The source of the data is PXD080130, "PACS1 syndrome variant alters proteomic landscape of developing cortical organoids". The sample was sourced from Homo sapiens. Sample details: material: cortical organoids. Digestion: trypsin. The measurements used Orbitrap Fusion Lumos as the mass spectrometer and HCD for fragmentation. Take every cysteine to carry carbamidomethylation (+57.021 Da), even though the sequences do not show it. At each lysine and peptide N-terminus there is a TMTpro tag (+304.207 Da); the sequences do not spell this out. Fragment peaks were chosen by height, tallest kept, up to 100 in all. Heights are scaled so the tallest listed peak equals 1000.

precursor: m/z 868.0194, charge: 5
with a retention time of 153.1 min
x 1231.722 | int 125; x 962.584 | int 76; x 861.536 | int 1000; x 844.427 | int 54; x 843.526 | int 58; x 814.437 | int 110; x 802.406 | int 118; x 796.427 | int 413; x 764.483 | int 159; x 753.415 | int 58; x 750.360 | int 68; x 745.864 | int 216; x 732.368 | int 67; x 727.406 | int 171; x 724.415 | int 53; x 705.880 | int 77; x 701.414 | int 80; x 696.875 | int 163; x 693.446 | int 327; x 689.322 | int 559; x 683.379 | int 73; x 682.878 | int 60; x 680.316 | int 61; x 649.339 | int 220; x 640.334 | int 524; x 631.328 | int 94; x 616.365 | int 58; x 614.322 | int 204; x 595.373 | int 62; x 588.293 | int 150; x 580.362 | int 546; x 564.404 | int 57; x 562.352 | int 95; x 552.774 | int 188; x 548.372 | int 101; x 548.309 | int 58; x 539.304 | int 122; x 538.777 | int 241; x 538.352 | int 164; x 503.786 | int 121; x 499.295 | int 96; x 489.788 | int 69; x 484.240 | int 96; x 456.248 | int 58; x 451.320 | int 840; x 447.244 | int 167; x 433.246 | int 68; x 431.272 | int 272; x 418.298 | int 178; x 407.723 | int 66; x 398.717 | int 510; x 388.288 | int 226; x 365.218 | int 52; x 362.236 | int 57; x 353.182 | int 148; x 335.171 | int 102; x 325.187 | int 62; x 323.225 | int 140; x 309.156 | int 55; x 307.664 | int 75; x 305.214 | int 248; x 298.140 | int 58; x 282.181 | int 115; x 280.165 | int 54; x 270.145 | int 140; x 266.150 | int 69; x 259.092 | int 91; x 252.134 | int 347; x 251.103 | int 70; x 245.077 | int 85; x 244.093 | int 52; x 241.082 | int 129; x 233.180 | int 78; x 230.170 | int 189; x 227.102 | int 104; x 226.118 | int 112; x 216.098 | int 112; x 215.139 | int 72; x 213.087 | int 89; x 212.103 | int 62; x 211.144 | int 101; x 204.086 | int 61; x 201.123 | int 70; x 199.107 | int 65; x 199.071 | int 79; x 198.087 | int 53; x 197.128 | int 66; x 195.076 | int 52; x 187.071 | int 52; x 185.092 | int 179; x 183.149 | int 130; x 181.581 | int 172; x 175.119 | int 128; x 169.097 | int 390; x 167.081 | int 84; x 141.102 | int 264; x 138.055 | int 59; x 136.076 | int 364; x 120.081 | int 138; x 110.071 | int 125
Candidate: GHDLS(+79.97)PLASDILTNTSGSM(+15.99)DEGDDYLPATTPALEK
Est. probability: 0.99
Modified residues: phosphorylation on S5 and oxidation on M19
Molecular formula: C170[13C]14H294N41[15N]4O70PS
Calculated monoisotopic mass: 4335.0639 Da
Share of listed intensity explained: 67%
Backbone bonds with an ion: 16 of 34
Marked peaks: 110.07 = immonium H, 136.08 = immonium Y, 141.10 = internal PA-CO, 169.10 = internal PA, 183.15 = internal PL-CO, 187.07 = internal EG, 197.13 = internal LT-H2O, 198.09 = internal TN-H2O, 199.11 = internal TP, 211.14 = internal PL, 215.14 = internal LT, 216.10 = internal TN, 245.08 = internal DE, 252.13 = internal PAT-H2O, 270.15 = internal PAT, 282.18 = internal PLA, 305.21 = tag ion, 307.66 = b3++, 362.24 = b1, 398.72 = b5-H3PO4++, 431.27 = y5++, 447.24 = b6-H3PO4++, 451.32 = y1, 484.24 = internal PLASD, 499.30 = b2, 503.79 = b7-H3PO4++, 539.30 = b8-H3PO4++, 552.77 = b7++, 562.35 = y2-H2O, 580.36 = y2, 588.29 = b8++, 614.32 = b3, 616.37 = y9++, 640.33 = b10-H3PO4++, 680.32 = b10-H2O++, 689.32 = b10++, 693.45 = y3, 696.88 = b11-H3PO4++, 727.41 = b4, 745.86 = b11++, 753.42 = b12-H3PO4++, 764.48 = y4, 796.43 = b5-H3PO4, 802.41 = b12++, 843.53 = y5-H2O, 861.54 = y5, 962.58 = y6, 1231.72 = y9